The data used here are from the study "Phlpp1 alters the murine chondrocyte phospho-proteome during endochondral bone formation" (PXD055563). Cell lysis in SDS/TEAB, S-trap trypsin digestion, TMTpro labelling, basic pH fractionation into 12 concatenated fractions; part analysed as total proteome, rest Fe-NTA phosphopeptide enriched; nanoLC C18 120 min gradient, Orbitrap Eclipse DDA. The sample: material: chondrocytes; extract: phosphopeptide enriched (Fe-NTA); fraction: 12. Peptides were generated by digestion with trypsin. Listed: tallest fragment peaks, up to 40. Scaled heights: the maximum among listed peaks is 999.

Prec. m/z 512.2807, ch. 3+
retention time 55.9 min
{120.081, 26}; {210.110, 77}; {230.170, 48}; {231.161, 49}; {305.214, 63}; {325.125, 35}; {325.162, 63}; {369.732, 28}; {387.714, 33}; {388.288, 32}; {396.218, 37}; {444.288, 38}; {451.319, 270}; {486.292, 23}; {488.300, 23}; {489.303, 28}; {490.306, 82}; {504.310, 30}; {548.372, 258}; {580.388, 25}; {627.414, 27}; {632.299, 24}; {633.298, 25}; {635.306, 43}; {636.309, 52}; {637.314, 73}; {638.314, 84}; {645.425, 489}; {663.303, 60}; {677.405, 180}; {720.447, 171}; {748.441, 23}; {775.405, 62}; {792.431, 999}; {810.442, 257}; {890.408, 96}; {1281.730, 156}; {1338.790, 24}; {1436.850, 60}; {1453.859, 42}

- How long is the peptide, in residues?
  Residues: 7.

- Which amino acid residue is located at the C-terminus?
  K, that is, lysine.

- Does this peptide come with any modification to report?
  Yes. Modification entry: a TMTpro tag on the N-terminus, phosphorylation on S3 and a TMTpro tag on K7.

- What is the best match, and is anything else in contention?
  [TMTpro]-RFS[Phospho]DPPK[TMTpro]
Confidence: confident
Also possible: none

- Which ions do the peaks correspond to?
  792.431 -> b4-H3PO4 | 645.425 -> y3 | 451.319 -> y1 | 548.372 -> y2 | 677.405 -> b3-H3PO4 | 890.408 -> b4 | 305.214 -> intact tag | 231.161 -> b1^2+ | 627.414 -> y3-H2O | 120.081 -> imm. F | 580.388 -> a2